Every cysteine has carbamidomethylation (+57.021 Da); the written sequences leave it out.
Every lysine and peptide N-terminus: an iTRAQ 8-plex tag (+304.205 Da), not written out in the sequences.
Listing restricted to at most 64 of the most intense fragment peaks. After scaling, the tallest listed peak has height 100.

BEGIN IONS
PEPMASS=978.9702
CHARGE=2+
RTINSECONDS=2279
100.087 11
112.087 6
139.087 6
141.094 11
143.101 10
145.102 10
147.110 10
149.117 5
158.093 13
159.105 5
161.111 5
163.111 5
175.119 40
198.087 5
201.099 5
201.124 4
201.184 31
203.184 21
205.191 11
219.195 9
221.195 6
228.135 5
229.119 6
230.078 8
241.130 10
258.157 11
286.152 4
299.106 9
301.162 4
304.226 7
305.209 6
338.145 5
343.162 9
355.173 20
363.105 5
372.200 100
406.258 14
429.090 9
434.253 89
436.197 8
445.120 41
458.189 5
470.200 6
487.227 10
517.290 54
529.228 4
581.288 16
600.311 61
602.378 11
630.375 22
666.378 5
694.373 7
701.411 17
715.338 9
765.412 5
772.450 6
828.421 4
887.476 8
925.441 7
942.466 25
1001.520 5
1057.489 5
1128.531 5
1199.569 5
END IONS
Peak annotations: y1+ +R = 175.119; y3+ +NM(ox) = 436.197; b1+ +E = 434.253; b2+ +M(ox) = 581.288; b3+ +L = 694.373; b4+ +A = 765.412; y1-NH3+ = 158.093; y2-CH4SO+ = 258.157; y3-CH4SO+ = 372.200; y4-CH4SO+ = 487.227; y5-CH4SO+ = 600.311; y6-CH4SO+ = 715.338; y7-CH4SO+ = 828.421; y8-CH4SO+ = 942.466; y9-CH4SO+ = 1057.489; y10-CH4SO+ = 1128.531; y11-CH4SO+ = 1199.569; b2-CH4SO+ = 517.290; b3-CH4SO+ = 630.375; b4-CH4SO+ = 701.411; b5-CH4SO+ = 772.450; b6-CH4SO+ = 887.476; b7-CH4SO+ = 1001.520; a1+ = 406.258; a3+ = 666.378; int DNL = 343.162; int DNLD = 458.189; immonium R-NH3 = 112.087; tag ion = 305.209
Rank 1: EM(ox)LAADNLDIDNM(ox)R
How sure: 90%
Runners-up: -
Theoretical neutral mass: 1955.9235 Da; Mass error: +1.2 ppm; Explained intensity: 63%; Source protein: Pseudouridylate synthase 7 homolog (Pus7, A0A8I5ZQ13); Measured neutral mass: 1955.926 Da; Residues whose order the peaks leave open: A5-D11, N12-M13

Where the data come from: The origin of the sample is Rattus rattus. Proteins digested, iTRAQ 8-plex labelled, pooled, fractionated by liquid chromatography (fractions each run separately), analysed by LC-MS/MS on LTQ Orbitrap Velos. Conditions of this sample: material: INS-1E insulinoma cells; strain: INS-1E. The digest was prepared with trypsin. Acquisition: HCD on LTQ Orbitrap Velos.